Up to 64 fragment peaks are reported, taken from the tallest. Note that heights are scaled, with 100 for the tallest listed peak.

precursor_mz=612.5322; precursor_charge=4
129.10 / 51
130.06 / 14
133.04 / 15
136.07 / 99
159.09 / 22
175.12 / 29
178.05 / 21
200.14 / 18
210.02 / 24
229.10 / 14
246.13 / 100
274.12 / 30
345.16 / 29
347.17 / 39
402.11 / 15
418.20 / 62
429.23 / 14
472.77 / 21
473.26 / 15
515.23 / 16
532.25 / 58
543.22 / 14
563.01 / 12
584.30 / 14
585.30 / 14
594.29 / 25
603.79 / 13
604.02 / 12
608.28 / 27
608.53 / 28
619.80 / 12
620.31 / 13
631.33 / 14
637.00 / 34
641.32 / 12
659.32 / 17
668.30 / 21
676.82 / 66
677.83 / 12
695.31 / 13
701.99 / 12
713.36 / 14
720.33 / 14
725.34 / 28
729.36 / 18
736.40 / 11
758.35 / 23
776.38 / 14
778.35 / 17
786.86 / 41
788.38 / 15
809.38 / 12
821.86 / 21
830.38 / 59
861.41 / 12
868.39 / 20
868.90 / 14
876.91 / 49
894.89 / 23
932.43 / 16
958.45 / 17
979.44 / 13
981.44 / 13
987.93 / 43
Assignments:
175.12,y1+ +R
347.17,y3+ +GD
418.20,y4+ +A
532.25,y5+ +N
695.31,y6+ +Y
981.44,y9+ +ATN
619.80,y11++ +TR
676.82,y12++ +N
758.35,y13++ +Y
786.86,y14++ +G
830.38,y15++ +S
894.89,y16++ +E
987.93,y17++ +W
725.34,y19+++ +AK
274.12,b2+ +C[Carbamidomethyl]L
345.16,b3+ +A
473.26,b4+ +K
659.32,b5+ +W
788.38,b6+ +E
932.43,b8+ +SG
876.91,b15++
958.45,b16++ +Y
668.30,y12-NH3++
778.35,y14-NH3++
821.86,y15-NH3++
979.44,y17-NH3++
641.32,b5-H2O+
868.39,b15-NH3++
133.04,a1+
246.13,a2+
631.33,a5+
608.28,prec-NH3++++
136.07,imm(Y)
159.09,imm(W)
608.53,prec-NH3++++ isotope
Call: C[Carbamidomethyl]LAKWESGYNTRATNYNAGDR [99%]
Precursor error: -3.6 ppm | Bond coverage: 15 of 20 | Protein match: Lysozyme C (LYZ, P61626) | Protein's organism: Homo sapiens | Precursor neutral mass: 2446.100 Da | Residues whose order the peaks leave open: C1-L2, T11-R12, A13-N15, G19-D20

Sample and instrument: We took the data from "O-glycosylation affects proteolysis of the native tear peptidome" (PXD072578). Taxonomy: Homo sapiens. The samples were not digested with a protease. For these measurements the instrument was Orbitrap Eclipse and fragmentation was done by HCD.